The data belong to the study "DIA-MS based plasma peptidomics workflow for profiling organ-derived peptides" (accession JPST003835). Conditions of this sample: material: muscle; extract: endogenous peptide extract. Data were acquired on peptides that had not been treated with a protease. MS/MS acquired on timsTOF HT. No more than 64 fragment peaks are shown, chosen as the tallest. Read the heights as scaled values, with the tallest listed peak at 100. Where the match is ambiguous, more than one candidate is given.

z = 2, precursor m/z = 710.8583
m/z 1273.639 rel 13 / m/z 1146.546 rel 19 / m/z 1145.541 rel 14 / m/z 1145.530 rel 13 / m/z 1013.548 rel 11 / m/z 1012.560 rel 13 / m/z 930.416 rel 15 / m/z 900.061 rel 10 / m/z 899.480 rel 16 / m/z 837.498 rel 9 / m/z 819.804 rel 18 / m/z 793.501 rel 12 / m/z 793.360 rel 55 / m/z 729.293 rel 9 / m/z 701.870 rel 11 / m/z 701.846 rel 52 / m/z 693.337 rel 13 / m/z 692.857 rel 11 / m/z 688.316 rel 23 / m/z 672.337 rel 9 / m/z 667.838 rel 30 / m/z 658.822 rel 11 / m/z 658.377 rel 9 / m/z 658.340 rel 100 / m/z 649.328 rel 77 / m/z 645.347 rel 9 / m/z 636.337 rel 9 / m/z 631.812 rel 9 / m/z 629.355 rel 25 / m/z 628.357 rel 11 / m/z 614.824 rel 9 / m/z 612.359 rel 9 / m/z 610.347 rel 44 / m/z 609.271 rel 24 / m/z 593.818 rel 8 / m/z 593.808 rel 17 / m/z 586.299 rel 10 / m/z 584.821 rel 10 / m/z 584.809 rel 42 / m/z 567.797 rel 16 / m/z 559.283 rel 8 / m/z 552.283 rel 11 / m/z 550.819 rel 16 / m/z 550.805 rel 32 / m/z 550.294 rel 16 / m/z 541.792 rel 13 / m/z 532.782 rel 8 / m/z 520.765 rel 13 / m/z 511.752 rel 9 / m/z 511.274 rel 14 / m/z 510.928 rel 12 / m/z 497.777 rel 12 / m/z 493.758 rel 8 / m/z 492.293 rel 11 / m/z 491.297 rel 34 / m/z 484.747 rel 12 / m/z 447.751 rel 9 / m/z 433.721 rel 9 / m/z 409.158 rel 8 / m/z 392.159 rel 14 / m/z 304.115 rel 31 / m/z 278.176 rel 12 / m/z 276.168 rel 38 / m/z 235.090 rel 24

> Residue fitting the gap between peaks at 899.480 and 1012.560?
Gap 113.080: leucine or isoleucine (L/I), residue mass 113.084.

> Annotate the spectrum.
m/z 235.09: y2 +ES
m/z 409.16: y4 +SS
m/z 609.27: y6 +SI
m/z 793.36: y8 +PS
m/z 930.42: y9 +H
m/z 1145.54: y11 +SK
m/z 1273.64: y12 +K
m/z 276.17: b2 +FK
m/z 491.30: b4 +SK
m/z 628.36: b5 +H
m/z 899.48: b8 +PSS
m/z 1012.56: b9 +I
m/z 550.29: b10^2 +S
m/z 593.82: b11^2 +S
m/z 658.34: b12^2 +E
m/z 304.12: y3-H2O
m/z 610.35: b5-H2O
m/z 497.78: b9-H2O^2
m/z 541.79: b10-NH3^2
m/z 584.81: b11-H2O^2
m/z 649.33: b12-H2O^2
m/z 701.85: parent-H2O^2
m/z 1146.55: y11+i

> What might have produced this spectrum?
1) FKSKHPSSISSES: 0.99

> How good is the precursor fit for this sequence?
The computed m/z is 710.8570; the error is therefore +1.9 ppm.

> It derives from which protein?
Seminal vesicle secretory protein 5 (Svs5, P30933), residues 66 to 78.

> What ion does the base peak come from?
Identity of m/z 658.340: b12^2 - the first 12 residues (FKSKHPSSISSE), charge 2+.

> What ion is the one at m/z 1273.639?
m/z 1273.639 is identified as y12, representing the last 12 residues (KSKHPSSISSES), charge 1+.